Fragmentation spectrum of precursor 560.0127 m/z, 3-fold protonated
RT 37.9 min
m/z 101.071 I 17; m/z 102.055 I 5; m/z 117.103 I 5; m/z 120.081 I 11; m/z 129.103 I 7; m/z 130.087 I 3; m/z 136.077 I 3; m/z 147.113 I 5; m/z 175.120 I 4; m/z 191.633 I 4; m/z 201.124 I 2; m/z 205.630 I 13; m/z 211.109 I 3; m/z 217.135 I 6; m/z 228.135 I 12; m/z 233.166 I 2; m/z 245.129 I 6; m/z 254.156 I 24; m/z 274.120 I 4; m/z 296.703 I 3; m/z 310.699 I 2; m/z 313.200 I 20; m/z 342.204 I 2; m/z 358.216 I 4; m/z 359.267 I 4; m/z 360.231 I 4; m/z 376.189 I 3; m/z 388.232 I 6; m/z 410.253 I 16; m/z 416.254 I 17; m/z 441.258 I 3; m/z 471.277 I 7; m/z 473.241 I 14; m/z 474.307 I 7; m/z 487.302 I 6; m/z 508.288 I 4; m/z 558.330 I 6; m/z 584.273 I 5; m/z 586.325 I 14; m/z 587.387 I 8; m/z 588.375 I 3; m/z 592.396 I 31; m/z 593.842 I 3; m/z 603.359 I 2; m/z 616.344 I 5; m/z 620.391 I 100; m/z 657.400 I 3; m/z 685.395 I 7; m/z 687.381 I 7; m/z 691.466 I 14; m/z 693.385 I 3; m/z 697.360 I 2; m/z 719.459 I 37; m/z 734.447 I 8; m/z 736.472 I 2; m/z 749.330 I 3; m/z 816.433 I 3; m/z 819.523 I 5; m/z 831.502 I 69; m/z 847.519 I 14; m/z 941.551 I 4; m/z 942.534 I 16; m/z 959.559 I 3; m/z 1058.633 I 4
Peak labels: {"y1 +K": 147.11, "y3 +LV": 359.27, "y6 +FID": 734.45, "y7 +P": 831.50, "y7²⁺": 416.25, "y8 +Q": 959.56, "y9 +V": 1058.63, "b3 +RVG": 313.20, "b4 +P": 410.25, "b4²⁺": 205.63, "b5²⁺ +P": 254.16, "b6 +I": 620.39, "b6²⁺": 310.70, "b7 +V": 719.46, "b7²⁺": 360.23, "b8 +Q": 847.52, "y1-H2O": 129.10, "y1-NH3": 130.09, "y8-H2O": 941.55, "y8-NH3": 942.53, "y8-H2O²⁺": 471.28, "b6-NH3": 603.36, "a6": 592.40, "a7": 691.47, "a8": 819.52, "PF-CO internal": 217.14, "VQ internal": 228.14, "PF internal": 245.13, "IDL internal": 342.20, "PFI internal": 358.22, "FID internal": 376.19, "PFID internal": 473.24, "PFIDL internal": 586.33, "PFIDLV internal": 685.40, "imm(Q)": 101.07, "imm(F)": 120.08}
Match: RVGPPIVQPFIDLVK (0.99)
Modified residues: none
Elemental formula: C80H132N20O19
Mass error: +11.0 ppm
Intensity explained: 82%
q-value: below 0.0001
From protein: Hydrogenase, CooK subunit, selenocysteine-containing, putative (DVU_2287, Q729R2)
Location: 41-55
Taxon: Nitratidesulfovibrio vulgaris
Observed mass: 1677.016 Da

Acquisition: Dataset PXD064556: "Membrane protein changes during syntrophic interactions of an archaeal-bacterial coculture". Organisms in this study: Nitratidesulfovibrio vulgaris str. Hildenborough and Methanococcus maripaludis S2. Conditions of this sample: material: whole cells; medium: CCMA medium, anaerobic, 37 °C; time: stationary phase. Protease used: trypsin. For these measurements the instrument was Orbitrap Exploris 480 and fragmentation was done by HCD.